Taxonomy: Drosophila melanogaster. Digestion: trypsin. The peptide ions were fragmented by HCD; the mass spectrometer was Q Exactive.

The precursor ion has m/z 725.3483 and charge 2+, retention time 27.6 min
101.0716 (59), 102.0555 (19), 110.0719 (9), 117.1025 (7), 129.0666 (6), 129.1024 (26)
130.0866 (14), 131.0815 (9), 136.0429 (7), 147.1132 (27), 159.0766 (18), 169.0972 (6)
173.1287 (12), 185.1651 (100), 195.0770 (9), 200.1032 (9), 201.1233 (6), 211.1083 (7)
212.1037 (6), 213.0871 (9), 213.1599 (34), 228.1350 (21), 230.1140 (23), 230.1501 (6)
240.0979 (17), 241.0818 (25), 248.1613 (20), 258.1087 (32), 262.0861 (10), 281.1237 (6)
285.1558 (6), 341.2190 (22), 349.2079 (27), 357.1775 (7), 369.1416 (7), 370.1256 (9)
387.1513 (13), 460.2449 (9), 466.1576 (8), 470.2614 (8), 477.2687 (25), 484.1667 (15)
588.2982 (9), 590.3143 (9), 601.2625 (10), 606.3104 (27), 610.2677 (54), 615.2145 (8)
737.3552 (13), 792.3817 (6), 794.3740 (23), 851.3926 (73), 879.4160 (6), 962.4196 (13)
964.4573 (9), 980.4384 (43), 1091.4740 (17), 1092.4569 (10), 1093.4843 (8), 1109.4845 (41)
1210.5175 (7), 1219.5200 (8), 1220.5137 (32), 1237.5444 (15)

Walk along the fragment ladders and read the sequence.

With a charge of 2+, the precursor at m/z 725.3483 amounts to 1448.682 Da as a neutral molecule.

y ladder (C-terminus first), start = water + proton (19.018):
y1 147.1132: +128.0954 = K
y2 248.1613: +101.0481 = T
y3 349.2079: +101.0466 = T
y4 477.2687: +128.0608 = Q
y5 606.3104: +129.0417 = E
y6 737.3552: +131.0448 = M
y7 794.3740: +57.0188 = G
y8 851.3926: +57.0186 = G
y9 980.4384: +129.0458 = E
y10 1109.4845: +129.0461 = E
y11 1237.5444: +128.0599 = Q
From the end of the y ladder to the whole peptide (MH+): 212.14 = possibly L/I + V (order not shown)

b ladder from the N-terminus, baseline proton = 1.007:
b2 213.1599: +212.1526 = possibly L/I + V (order not shown)
b3 341.2190: +128.0591 = Q
b4 470.2614: +129.0424 = E

Combined: [212.1526]QEEGGMEQTTK. These steps give only the mass of each gap.

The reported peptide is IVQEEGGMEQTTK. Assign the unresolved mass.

The gap of 212.1526 is IV, calculated 212.152.
Its calculated mass is 1448.682 Da, and the precursor gives 1448.682.

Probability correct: 0.99
Explained peaks: a2 at 185.1651; y8 at 851.3926; Imm-Q at 101.0716; y11-H2O(2+) at 610.2677; y9 at 980.4384; y10 at 1109.4845; b2 at 213.1599; y11-NH3 at 1220.5137; internal-QE at 258.1087; y3 at 349.2079; y5 at 606.3104; y1 at 147.1132; y1-H2O at 129.1024; y4 at 477.2687; y7 at 794.3740; internal-QT at 230.1140; b3 at 341.2190; internal-VQ at 228.1350; y2 at 248.1613; Imm-E at 102.0555; y10-H2O at 1091.4740; internal-QE-H2O at 240.0979; y11 at 1237.5444; y1-NH3 at 130.0866; y6 at 737.3552; y9-H2O at 962.4196; internal-QEE at 387.1513; y10-NH3 at 1092.4569; y4-NH3 at 460.2449; y5-H2O at 588.2982; y11-H2O at 1219.5200; b4 at 470.2614; internal-QEE-H2O at 369.1416; internal-VQE at 357.1775; y2-H2O at 230.1501; internal-QT-H2O at 212.1037